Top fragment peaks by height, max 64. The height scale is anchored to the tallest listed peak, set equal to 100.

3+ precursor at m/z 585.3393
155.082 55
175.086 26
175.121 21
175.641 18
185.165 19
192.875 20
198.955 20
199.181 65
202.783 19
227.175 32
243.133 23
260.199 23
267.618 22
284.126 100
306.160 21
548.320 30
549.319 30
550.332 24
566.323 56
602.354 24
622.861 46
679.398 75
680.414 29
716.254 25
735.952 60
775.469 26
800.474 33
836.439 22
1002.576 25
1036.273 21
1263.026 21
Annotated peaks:
| m/z | ion |
|---|---|
| 1002.576 | y8 |
| 566.323 | y9++ |
| 622.861 | y10++ |
| 679.398 | y11++ |
| 735.952 | y12++ |
| 800.474 | y13++ |
| 155.082 | b2 |
| 284.126 | b3 |
| 199.181 | II-CO internal |
| 227.175 | II internal |
| 243.133 | EI internal |
Possible identities:
* GPEIIIEEVKEEIKK (90%)
Modifications: none
Molecular formula: C79H136N18O26
Precursor mass error: +5.0 ppm
Intensity explained: 55%
Cleavages seen: 6 of 14
Observed mass: 1752.996 Da
Order not fixed by the main ion series: G1-P2, E8-K15

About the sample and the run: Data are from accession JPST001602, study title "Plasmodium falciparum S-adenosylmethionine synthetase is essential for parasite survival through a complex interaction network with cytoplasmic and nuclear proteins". Conditions of this sample: organism: Plasmodium falciparum; strain: NF54; extract: streptavidin pull-down of biotinylated proteins; method: nanoLC-MS/MS Orbitrap Exploris 480 DDA positive mode. The protease used was trypsin. Fragmentation used: HCD.